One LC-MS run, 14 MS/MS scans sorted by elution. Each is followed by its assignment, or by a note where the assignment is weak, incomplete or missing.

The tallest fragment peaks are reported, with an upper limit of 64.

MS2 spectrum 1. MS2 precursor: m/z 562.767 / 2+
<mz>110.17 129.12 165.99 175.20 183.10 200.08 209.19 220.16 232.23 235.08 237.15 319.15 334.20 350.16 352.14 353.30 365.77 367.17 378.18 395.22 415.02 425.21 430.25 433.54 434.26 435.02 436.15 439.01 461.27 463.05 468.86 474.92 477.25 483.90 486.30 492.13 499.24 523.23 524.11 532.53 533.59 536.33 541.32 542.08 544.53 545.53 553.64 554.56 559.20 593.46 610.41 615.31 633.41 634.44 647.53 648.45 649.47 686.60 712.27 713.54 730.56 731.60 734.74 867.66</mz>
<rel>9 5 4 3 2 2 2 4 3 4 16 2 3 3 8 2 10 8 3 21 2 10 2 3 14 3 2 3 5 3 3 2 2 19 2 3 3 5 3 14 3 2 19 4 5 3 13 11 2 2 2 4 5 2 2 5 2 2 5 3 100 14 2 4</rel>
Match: no peptide assigned

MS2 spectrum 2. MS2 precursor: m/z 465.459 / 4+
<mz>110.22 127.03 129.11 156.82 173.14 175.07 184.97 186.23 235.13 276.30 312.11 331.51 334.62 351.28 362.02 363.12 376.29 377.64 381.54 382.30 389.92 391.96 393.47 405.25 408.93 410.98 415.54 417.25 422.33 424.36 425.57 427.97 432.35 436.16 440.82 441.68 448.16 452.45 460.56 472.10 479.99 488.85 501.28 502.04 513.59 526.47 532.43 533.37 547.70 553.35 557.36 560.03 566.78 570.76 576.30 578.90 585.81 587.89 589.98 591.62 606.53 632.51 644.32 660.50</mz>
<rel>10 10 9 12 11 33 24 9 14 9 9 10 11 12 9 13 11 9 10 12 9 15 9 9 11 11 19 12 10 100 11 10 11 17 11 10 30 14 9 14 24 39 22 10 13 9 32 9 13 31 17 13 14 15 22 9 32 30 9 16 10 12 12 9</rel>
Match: no confident match

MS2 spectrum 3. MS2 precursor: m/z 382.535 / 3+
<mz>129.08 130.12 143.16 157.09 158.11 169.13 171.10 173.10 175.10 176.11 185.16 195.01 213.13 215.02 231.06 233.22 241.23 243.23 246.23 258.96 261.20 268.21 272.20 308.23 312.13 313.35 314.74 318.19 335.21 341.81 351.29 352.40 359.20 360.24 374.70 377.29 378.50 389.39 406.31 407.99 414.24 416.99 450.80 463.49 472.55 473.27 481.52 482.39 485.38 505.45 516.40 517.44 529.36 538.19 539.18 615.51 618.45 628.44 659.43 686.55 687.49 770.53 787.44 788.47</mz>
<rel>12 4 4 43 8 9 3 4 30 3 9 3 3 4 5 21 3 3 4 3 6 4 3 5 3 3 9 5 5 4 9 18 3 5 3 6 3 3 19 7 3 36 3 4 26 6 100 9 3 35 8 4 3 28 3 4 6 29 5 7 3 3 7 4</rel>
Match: no confident match

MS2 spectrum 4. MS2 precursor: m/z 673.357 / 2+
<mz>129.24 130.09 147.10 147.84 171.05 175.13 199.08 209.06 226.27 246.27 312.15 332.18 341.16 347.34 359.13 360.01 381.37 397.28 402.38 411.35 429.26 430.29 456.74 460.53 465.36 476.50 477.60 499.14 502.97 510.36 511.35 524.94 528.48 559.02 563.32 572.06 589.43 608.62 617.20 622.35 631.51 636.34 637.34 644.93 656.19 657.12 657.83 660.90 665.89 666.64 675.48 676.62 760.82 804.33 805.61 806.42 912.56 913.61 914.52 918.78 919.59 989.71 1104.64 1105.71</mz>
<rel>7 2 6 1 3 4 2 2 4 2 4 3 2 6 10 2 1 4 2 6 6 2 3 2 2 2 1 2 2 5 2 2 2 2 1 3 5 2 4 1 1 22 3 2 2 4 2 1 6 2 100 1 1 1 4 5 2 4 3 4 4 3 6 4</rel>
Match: unknown

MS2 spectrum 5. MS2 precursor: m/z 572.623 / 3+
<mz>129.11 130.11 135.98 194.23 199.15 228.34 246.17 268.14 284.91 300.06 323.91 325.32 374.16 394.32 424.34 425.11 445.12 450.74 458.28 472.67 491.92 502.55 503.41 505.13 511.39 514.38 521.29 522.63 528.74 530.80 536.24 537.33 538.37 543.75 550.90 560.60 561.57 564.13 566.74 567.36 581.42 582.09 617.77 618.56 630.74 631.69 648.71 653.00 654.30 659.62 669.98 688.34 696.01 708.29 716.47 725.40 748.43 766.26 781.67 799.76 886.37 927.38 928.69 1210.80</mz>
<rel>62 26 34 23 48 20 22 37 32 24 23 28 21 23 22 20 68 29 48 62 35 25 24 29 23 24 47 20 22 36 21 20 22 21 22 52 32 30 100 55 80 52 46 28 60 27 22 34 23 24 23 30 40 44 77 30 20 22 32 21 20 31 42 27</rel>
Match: unidentified

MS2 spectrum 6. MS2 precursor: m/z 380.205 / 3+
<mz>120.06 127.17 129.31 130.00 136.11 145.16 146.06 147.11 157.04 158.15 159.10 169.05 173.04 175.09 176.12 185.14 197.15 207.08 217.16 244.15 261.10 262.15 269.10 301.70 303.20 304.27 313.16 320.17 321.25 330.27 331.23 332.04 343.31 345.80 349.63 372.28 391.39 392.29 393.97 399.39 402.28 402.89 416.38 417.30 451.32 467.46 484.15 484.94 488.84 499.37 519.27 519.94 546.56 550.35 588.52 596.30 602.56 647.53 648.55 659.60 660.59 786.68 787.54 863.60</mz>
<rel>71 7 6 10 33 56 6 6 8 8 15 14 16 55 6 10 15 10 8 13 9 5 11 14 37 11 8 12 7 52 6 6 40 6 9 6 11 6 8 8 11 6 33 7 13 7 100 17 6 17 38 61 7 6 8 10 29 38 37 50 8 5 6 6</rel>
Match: TAYRPVFER
Conf.: 99%
Next best: none close
Explained intensity: 39% | Backbone bonds with an ion: 7 of 8
Fragment annotation:
- 120.06: imm. F
- 136.11: imm. Y
- 145.16: a2
- 157.04: y1-H2O
- 158.15: y1-NH3
- 173.04: b2
- 175.09: y1
- 402.28: y6 2+
- 451.32: y3
- 484.15: y7 2+
- 519.27: y8 2+
- 550.35: y4
- 647.53: y5

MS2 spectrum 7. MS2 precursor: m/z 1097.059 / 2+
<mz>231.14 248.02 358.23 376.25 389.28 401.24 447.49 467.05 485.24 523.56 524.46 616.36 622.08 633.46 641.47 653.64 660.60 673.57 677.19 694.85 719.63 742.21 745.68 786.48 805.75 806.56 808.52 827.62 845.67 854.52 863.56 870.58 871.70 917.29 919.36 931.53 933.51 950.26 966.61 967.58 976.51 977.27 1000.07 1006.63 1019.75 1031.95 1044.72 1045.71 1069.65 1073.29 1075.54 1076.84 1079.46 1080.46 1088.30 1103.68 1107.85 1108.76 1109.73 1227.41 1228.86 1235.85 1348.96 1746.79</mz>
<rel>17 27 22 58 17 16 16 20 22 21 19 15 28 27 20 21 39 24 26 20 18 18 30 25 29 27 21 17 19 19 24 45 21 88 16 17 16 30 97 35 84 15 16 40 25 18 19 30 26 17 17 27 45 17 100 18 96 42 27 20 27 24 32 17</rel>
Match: not identified

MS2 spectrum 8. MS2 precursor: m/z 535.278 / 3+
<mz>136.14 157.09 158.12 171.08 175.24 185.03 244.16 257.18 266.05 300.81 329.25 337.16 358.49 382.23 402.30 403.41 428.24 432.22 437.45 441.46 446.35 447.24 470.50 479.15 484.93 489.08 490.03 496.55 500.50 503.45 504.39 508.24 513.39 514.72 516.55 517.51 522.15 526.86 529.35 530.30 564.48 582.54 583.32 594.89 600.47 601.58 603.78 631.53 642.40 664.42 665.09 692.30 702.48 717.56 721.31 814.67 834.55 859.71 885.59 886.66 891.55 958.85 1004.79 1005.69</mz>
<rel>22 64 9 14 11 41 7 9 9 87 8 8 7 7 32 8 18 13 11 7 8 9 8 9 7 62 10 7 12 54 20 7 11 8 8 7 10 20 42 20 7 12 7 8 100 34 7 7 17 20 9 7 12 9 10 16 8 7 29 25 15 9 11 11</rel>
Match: YNTRPSDGLPTGAVR
Conf.: 95%
Next best: none close
Explained intensity: 50% | Backbone bonds with an ion: 8 of 14
Fragment annotation:
- 136.14: imm. Y
- 157.09: y1-H2O
- 175.24: y1
- 257.18: y2-NH3
- 300.81: y6 2+
- 402.30: y4
- 403.41: y4 isotope
- 446.35: b8 2+
- 503.45: y5
- 504.39: y5 isotope
- 529.35: p-H2O 3+
- 600.47: y6
- 601.58: y6 isotope
- 702.48: b6-NH3
- 721.31: y14 2+
- 834.55: b7
- 885.59: y9
- 891.55: b8

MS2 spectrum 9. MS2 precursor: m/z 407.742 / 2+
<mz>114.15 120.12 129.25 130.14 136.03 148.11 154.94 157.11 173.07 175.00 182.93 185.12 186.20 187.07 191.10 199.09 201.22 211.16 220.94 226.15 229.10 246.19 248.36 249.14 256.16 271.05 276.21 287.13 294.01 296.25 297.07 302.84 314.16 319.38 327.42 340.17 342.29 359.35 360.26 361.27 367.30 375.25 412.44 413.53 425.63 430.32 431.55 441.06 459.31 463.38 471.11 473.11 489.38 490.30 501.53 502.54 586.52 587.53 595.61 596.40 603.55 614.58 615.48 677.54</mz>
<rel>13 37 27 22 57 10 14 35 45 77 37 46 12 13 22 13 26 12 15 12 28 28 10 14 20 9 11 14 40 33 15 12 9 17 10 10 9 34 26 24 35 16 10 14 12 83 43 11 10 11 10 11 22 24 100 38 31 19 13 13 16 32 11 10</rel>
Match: EALAAIAR
Conf.: 90%
Next best: none close
Explained intensity: 39% | Backbone bonds with an ion: 6 of 7
Fragment annotation:
- 157.11: y1-H2O
- 173.07: a2
- 175.00: y1
- 201.22: b2
- 246.19: y2
- 296.25: b3-H2O
- 314.16: b3
- 342.29: y3-NH3
- 359.35: y3
- 367.30: b4-H2O
- 430.32: y4
- 501.53: y5
- 502.54: y5 isotope
- 614.58: y6
- 615.48: y6 isotope

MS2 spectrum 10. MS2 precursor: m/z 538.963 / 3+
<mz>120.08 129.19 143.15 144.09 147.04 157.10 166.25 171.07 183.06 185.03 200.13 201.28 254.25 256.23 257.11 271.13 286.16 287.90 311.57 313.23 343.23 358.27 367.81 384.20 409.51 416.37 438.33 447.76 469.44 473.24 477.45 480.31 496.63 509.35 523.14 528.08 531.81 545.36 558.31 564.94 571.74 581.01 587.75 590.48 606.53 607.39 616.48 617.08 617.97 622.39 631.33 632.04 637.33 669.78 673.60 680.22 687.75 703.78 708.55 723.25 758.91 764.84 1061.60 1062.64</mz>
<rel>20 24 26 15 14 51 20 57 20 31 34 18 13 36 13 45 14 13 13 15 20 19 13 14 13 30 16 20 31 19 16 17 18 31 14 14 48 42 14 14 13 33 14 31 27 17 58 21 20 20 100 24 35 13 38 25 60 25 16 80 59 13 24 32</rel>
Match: AQALAVGADVLHGHGAK
Conf.: 95%
Next best: none close
Explained intensity: 21% | Backbone bonds with an ion: 8 of 16
Fragment annotation:
- 129.19: y1-H2O
- 147.04: y1
- 200.13: b2
- 254.25: b3-NH3
- 271.13: b3
- 384.20: b4
- 438.33: b5-NH3
- 469.44: y5
- 564.94: b12-H2O 2+
- 581.01: y12 2+
- 606.53: y6
- 616.48: y13 2+
- 708.55: y15 2+
- 1061.60: y11

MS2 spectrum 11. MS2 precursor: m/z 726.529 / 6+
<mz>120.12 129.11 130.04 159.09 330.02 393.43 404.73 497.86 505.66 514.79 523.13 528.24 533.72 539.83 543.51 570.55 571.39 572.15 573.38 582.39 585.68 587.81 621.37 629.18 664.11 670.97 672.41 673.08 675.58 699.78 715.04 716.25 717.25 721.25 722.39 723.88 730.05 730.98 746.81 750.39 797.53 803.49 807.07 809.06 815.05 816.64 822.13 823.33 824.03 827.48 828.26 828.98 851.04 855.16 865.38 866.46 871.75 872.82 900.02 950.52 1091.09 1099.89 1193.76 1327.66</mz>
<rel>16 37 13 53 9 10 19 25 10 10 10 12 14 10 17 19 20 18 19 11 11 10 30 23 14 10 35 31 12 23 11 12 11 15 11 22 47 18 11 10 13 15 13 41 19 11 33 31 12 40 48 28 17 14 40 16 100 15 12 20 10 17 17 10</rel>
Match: no confident match

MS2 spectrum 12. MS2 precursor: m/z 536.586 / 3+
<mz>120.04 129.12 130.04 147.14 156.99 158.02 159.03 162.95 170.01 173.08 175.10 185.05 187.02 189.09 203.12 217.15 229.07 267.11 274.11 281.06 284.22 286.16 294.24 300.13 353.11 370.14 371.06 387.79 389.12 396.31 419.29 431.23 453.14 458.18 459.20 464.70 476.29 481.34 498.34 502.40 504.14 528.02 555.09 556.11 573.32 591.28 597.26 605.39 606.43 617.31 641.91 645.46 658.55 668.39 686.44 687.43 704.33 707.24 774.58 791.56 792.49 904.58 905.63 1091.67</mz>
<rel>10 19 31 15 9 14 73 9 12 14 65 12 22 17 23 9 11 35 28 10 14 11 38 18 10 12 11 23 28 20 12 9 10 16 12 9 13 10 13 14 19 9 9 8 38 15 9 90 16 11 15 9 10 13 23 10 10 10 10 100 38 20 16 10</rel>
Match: unidentified

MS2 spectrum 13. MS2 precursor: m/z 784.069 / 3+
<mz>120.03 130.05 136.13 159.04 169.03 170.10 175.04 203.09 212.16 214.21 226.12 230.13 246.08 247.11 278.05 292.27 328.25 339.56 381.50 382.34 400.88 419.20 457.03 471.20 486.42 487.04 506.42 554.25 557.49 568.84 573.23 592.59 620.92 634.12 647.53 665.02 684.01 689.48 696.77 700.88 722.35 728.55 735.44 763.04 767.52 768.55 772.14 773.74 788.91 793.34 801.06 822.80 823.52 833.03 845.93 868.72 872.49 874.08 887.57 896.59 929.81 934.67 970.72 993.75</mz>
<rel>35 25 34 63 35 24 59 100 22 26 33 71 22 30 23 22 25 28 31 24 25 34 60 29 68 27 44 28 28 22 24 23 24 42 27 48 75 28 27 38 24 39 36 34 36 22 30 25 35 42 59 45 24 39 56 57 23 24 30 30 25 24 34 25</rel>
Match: none found

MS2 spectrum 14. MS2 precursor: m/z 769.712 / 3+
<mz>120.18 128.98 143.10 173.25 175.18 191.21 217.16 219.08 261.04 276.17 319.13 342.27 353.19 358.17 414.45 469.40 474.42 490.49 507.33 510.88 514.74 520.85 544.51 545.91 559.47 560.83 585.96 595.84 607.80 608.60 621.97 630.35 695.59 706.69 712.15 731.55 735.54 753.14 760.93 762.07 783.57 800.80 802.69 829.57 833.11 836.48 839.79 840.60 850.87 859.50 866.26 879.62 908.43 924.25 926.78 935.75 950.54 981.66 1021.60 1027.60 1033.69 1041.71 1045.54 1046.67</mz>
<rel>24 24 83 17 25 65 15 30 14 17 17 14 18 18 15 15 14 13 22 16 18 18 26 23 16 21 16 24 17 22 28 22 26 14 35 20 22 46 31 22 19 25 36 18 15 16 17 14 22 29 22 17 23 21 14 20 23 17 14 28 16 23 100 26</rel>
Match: SMGADEIVDFSKEDPVDAILR
Conf.: 75%
Next best: something unlisted [25%]
Fragment annotation:
- 120.18: imm. F
- 175.18: y1
- 191.21: a2
- 219.08: b2
- 276.17: b3
- 621.97: y11 2+
- 695.59: y12 2+
- 753.14: y13 2+
- 783.57: y7
- 802.69: y14 2+
- 1027.60: y9

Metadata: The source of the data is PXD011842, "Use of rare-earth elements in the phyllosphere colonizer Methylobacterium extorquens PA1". The material is from Methylorubrum extorquens PA1. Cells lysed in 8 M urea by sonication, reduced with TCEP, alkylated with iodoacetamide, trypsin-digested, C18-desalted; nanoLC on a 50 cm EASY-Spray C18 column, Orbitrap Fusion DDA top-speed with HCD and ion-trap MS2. Conditions of this sample: strain: PA1; material: bacterial cells. Cleaved with trypsin. Mass spectrometer Orbitrap Fusion, fragmentation HCD. Expect fragment mass errors of up to 0.5 m/z.